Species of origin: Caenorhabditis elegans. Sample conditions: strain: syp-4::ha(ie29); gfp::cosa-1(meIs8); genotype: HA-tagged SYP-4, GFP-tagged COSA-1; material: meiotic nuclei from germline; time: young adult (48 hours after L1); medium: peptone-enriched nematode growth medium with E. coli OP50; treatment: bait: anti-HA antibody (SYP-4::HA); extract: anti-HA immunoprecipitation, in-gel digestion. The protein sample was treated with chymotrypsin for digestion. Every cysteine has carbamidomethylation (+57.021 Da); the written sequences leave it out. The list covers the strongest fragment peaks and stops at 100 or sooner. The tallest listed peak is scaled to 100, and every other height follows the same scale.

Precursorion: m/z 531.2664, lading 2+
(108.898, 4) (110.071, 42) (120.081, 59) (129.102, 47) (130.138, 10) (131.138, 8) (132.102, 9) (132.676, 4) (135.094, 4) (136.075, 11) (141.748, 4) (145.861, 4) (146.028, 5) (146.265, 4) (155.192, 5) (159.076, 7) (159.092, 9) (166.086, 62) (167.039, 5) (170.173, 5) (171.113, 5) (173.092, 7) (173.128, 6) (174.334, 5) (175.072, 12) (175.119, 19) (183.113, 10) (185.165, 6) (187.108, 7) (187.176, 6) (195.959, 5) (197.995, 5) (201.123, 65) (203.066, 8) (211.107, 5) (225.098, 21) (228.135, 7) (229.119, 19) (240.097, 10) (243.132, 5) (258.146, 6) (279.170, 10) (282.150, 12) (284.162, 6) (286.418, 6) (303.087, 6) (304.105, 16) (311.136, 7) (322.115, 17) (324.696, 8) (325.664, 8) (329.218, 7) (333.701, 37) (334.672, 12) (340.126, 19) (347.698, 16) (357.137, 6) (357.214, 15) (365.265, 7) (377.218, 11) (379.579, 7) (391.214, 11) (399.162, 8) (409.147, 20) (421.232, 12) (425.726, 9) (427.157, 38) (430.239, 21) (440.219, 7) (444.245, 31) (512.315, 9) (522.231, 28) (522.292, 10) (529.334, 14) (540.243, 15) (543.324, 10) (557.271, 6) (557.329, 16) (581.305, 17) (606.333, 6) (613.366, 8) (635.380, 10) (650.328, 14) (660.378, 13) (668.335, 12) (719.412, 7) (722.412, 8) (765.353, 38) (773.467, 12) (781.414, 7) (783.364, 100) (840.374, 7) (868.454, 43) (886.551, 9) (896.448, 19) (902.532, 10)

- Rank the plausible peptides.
  DSHSLKDIF
Confidence: high

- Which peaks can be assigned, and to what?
  110.071: imm(H), 120.081: imm(F), 166.086: y1, 173.128: int(SL-CO), 175.072: a2, 183.113: int(SL-H2O), 201.123: int(SL), 203.066: b2, 225.098: int(SH), 229.119: int(DI), 279.170: y2, 322.115: b3-H2O, 325.664: b6-H2O(2+), 329.218: int(SLK), 334.672: b6(2+), 340.126: b3, 357.214: int(LKD), 399.162: a4, 409.147: b4-H2O, 421.232: y7-H2O(2+), 427.157: b4, 430.239: y7(2+), 444.245: int(SLKD), 522.231: b5-H2O, 522.292: y4, 540.243: b5, 635.380: y5, 650.328: b6-H2O, 668.335: b6, 722.412: y6, 765.353: b7-H2O, 783.364: b7, 868.454: a8, 896.448: b8

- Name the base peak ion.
  Ion: b7. m/z: 783.364. Corresponds to the first 7 residues (DSHSLKD), charge 1+.